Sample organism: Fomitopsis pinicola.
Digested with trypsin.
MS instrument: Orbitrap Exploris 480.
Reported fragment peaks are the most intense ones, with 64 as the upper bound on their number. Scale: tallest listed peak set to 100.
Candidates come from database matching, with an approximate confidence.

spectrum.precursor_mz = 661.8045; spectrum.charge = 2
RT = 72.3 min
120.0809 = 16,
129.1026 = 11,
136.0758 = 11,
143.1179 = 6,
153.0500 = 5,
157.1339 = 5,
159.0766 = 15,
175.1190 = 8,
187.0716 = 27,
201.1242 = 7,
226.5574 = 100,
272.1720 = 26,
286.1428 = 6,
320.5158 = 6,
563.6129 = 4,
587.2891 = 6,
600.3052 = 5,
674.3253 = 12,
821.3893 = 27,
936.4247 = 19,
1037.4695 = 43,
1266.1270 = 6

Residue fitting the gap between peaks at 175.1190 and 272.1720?
Gap 97.0530: proline (P), residue mass 97.0528.

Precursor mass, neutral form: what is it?
Subtract 1.00728 from the m/z and multiply the result by 2: 1321.594 Da.

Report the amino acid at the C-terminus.
Arginine, R.

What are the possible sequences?
DAVTDFSWEPR, almost certain, 99%

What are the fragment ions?
175.12 y(1) | 272.17 y(2) | 587.29 y(4) | 674.33 y(5) | 821.39 y(6) | 936.42 y(7) | 1037.47 y(8) | 187.07 b(2) | 286.14 b(3) | 159.08 a(2) | 201.12 int VT | 120.08 imm F

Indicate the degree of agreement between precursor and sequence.
That is an error of +0.4 ppm, since the calculated m/z is 661.8042.

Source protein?
Eukaryotic translation initiation factor 3 subunit B (PRT1, A0A165R5J3, Daedalea quercina), residues 462 to 472 (shared; other genes: 1).

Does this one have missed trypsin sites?
None present.

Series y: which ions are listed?
y1, y2, y4, y5, y6, y7 and y8.